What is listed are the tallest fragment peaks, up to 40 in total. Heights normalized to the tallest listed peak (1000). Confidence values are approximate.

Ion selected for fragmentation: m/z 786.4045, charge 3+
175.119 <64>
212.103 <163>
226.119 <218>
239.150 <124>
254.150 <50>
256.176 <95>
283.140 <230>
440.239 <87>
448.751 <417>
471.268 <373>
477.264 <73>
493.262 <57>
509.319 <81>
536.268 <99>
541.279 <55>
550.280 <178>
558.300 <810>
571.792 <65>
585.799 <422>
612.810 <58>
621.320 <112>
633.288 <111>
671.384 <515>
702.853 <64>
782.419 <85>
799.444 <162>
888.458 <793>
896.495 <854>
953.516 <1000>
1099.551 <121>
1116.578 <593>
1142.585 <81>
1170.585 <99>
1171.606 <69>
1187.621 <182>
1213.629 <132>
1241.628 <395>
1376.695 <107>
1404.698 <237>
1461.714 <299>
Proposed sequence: VRPGVYTDPNAAYGPQISPQAR (confidence 0.99)
Modifications: none; Calculated monoisotopic mass: 2356.1924 Da; Error: -0.3 ppm; Explained intensity: 97%; Backbone bonds with an ion: 14 of 21; Precursor neutral mass: 2356.192 Da
Labelled peaks: 175.119 y1 +R, 471.268 y4 +PQA, 558.300 y5 +S, 671.384 y6 +I, 799.444 y7 +Q, 896.495 y8 +P, 448.751 y8^2, 953.516 y9 +G, 477.264 y9^2, 1116.578 y10 +Y, 1187.621 y11 +A, 256.176 b2 +VR, 509.319 b5 +PGV, 888.458 b8 +YTD, 493.262 b9^2 +P, 1099.551 b10 +N, 550.280 b10^2, 1170.585 b11 +A, 585.799 b11^2, 1241.628 b12 +A, 621.320 b12^2, 1404.698 b13 +Y, 702.853 b13^2, 1461.714 b14 +G, 541.279 y5-NH3, 782.419 y7-NH3, 440.239 y8-NH3^2, 239.150 b2-NH3, 612.810 b12-NH3^2, 1213.629 a12, 1376.695 a13, 212.103 int. PN, 226.119 int. PQ, 254.150 int. PGV, 283.140 int. PNA, 633.288 int. PGVYTD

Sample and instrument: Environmental isolates cultivated from high-altitude Andean lakes were identified by tandem mass spectrometry proteotyping and compared with 16S rRNA gene sequencing. This dataset holds the shotgun proteome of isolate SS13, a potential new genus related to Chromatiaceae/Alteromonadaceae, searched against a Rheinheimera pan-proteome and its own genome-derived database. Conditions of this sample: organism: unclassified Chromatiaceae bacterium; strain: isolate SS13; material: cells. The proteins had been digested by trypsin. The instrument was Q Exactive HF.